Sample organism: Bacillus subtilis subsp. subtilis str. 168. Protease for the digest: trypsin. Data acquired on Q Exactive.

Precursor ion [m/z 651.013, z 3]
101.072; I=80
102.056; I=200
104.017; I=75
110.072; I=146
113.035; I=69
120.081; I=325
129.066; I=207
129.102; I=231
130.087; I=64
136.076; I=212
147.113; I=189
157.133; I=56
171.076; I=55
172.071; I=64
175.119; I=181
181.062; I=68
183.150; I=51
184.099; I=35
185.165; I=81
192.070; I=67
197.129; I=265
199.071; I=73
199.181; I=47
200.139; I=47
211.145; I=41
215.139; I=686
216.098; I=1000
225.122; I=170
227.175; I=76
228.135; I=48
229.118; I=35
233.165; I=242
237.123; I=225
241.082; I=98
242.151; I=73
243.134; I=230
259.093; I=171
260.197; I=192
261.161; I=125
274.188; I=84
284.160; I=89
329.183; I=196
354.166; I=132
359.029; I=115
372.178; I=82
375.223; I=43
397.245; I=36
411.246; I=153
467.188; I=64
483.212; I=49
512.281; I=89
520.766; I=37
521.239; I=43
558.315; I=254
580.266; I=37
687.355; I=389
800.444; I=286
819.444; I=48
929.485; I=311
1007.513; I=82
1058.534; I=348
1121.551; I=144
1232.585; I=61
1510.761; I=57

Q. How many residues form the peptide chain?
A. The peptide has 17 residues.

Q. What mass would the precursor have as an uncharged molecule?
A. The m/z less the proton mass (1.00728), all multiplied by 3, is 1950.017 Da.

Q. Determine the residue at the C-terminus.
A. Lysine, symbol K.

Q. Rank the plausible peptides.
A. TNILFLQNGMGHIHDLK
Certainty: near certain, 99%

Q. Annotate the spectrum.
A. 101.07 Q immonium, 110.07 H immonium, 120.08 F immonium, 129.10 y1-18, 130.09 y1-17, 147.11 y1, 199.07 b2-17, 216.10 b2, 260.20 y2, 329.18 b3, 375.22 y3, 512.28 y4, 819.44 y7, 1007.51 y9, 1121.55 y10, 1232.59 y11-17

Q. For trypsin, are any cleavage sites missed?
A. No missed sites.

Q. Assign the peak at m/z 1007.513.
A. Ion y9 is the peak at m/z 1007.513: the last 9 residues (GMGHIHDLK), charge 1+.

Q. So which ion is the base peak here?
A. m/z 216.098 corresponds to b2, i.e. the first 2 residues (TN), charge 1+.